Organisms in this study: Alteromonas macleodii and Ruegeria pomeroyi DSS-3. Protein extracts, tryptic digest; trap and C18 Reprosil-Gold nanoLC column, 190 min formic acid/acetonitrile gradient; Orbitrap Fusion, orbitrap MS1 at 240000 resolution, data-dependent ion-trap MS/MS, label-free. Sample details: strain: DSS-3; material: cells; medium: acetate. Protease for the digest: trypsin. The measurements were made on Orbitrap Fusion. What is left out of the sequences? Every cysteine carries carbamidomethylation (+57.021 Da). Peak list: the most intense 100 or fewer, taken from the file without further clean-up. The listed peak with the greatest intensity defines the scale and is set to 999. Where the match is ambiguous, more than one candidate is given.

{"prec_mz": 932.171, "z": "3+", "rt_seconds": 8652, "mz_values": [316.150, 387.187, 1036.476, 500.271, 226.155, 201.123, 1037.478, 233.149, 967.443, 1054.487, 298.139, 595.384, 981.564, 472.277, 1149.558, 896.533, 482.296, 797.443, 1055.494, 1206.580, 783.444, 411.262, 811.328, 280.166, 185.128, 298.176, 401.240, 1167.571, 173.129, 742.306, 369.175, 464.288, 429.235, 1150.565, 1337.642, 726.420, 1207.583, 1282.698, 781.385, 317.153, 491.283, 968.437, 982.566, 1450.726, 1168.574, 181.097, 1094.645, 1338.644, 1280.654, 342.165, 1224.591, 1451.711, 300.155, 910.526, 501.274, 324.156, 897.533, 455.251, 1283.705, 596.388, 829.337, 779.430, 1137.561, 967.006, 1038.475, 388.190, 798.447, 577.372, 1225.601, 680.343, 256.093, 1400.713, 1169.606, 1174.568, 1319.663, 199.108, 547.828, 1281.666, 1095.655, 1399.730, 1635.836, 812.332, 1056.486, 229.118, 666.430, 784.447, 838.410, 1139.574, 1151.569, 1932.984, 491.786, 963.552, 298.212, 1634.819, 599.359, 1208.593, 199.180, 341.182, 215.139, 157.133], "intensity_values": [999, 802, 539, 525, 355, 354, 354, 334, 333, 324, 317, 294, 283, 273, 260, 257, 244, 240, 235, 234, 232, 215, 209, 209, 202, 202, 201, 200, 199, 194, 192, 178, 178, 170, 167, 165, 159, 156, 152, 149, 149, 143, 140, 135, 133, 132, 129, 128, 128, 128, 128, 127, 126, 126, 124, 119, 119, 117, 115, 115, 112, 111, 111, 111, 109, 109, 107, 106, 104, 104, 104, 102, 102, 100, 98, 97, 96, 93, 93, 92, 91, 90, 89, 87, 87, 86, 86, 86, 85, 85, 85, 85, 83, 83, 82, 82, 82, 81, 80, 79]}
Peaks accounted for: 173.129 (a2), 201.123 (b2), 215.139 (y2-H2O), 233.149 (y2), 280.166 (internal PTV-H2O), 298.139 (b3-H2O), 298.176 (internal PTV), 298.212 (internal LAL), 300.155 (internal DLA), 316.150 (b3), 317.153 (b3 M+1), 324.156 (internal PPE), 387.187 (internal SDLA), 388.190 (internal SDLA M+1), 401.240 (a4), 411.262 (internal PTVL), 429.235 (b4), 472.277 (a5), 482.296 (internal PTVLA), 500.271 (b5), 501.274 (b5 M+1), 595.384 (internal PTVLAL), 596.388 (internal PTVLAL M+1), 680.343 (internal PKPPEM), 779.430 (b8-H2O), 797.443 (b8), 798.447 (b8 M+1), 910.526 (b9), 963.552 (b10-H2O), 981.564 (b10), 982.566 (b10 M+1), 1094.645 (b11), 1095.655 (b11 M+1), 1174.568 (y11), 1282.698 (b13), 1283.705 (b13 M+1)
Candidate sequences: {"LSDLAPTVLALMGLPKPPEMTGESLIT": 0.90}
Chemical formula: C125H212N28O39S2
Calculated monoisotopic mass: 2793.4908 Da
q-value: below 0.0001
Organism: Ruegeria pomeroyi
Residues whose order the peaks leave open: L1-S2, P6-V8, M12-G13, L14-K16, P17-L25, I26-T27